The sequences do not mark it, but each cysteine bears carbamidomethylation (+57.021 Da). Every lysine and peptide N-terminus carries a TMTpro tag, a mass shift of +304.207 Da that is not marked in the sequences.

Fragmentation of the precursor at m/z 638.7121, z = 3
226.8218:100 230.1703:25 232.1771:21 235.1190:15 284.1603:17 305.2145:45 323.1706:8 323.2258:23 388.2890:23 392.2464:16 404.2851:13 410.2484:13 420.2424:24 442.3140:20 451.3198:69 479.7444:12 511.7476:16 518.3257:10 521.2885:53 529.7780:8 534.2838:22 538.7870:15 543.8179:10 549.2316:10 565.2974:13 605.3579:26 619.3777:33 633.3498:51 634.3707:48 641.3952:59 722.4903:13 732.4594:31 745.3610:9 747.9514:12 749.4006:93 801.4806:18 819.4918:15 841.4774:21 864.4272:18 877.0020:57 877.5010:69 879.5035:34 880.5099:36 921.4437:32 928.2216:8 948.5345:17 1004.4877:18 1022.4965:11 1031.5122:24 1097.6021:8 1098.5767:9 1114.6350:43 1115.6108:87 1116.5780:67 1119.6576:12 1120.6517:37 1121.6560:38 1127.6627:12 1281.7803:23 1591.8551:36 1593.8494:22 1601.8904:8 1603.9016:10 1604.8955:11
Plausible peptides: {"DGGVPWDKK": "probable"}
Mods: only the fixed ones; Elemental formula: C69[13C]21H143N15[15N]6O23; Calculated mass: 1913.1192 Da; Mass error: -2.5 ppm; Explained intensity: 22%; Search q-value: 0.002; Source protein: Bacterial surface antigen (Bd2495, Q6MKB1); Residues the ladder does not order: P5-D7
Labelled peaks:
mz,ion
305.2145,whole tag
392.2464,a1+
420.2424,b1+
442.3140,y2++
451.3198,y1+
534.2838,b3+
605.3579,a4+
633.3498,b4+
641.3952,y5++
747.9514,y8++
1031.5122,b7+
1281.7803,y5+

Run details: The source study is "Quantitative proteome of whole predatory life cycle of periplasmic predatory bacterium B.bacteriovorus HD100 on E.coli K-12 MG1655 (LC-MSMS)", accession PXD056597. The sample was obtained from Bdellovibrio bacteriovorus HD100. Sample details: strain: HD100 and K-12 MG1655; material: cell pellet; genotype: wild type; medium: Ca/HEPES buffer. Digestion of the proteins employed trypsin. The mass spectrometer was Orbitrap Fusion Lumos.